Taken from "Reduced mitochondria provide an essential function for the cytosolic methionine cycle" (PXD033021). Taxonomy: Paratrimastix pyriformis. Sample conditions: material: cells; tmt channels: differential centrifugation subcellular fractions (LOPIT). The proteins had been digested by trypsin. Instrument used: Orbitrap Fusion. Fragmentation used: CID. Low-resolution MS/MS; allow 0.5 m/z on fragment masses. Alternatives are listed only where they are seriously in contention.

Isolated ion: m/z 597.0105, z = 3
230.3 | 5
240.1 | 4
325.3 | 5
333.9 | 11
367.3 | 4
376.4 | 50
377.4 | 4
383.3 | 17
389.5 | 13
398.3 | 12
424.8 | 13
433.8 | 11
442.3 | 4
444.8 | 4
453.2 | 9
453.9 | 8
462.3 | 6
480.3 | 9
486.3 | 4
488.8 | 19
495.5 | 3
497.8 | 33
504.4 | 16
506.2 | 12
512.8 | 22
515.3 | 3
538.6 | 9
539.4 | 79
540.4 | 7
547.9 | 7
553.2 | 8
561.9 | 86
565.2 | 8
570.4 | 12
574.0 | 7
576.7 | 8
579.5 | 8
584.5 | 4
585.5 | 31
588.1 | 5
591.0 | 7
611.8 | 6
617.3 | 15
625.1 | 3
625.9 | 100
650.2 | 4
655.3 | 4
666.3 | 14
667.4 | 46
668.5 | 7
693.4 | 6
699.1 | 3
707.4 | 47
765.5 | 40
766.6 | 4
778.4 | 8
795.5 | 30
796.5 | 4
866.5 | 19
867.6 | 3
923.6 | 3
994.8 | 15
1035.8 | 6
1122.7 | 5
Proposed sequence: (+229.16)-HIWVTQQQYK(+229.16), 99%
PTMs: a TMT 6/10/11-plex tag on the N-terminus and a TMT 6/10/11-plex tag on K10
Calculated monoisotopic mass: 1788.0088 Da
Mass error: +0.5 ppm
Bonds covered: 9 of 9
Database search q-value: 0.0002
Organism: Paratrimastix pyriformis
Order not fixed by the main ion series: none
Fragment matches:
m/z 333.9: b3++
m/z 367.3: b1+
m/z 376.4: y1+
m/z 377.4: y1+ iso1
m/z 383.3: b4++
m/z 398.3: y4++
m/z 424.8: b5-H2O++
m/z 433.8: b5++
m/z 480.3: b2+
m/z 488.8: b6-H2O++
m/z 497.8: b6++
m/z 512.8: y6++
m/z 539.4: y2+
m/z 540.4: y2+ iso1
m/z 561.9: b7++
m/z 625.9: b8++
m/z 655.3: y8++
m/z 666.3: b3+
m/z 667.4: y3+
m/z 668.5: y3+ iso1
m/z 707.4: b9++
m/z 765.5: b4+
m/z 766.6: b4+ iso1
m/z 778.4: y4-NH3+
m/z 795.5: y4+
m/z 796.5: y4+ iso1
m/z 866.5: b5+
m/z 867.6: b5+ iso1
m/z 923.6: y5+
m/z 1122.7: b7+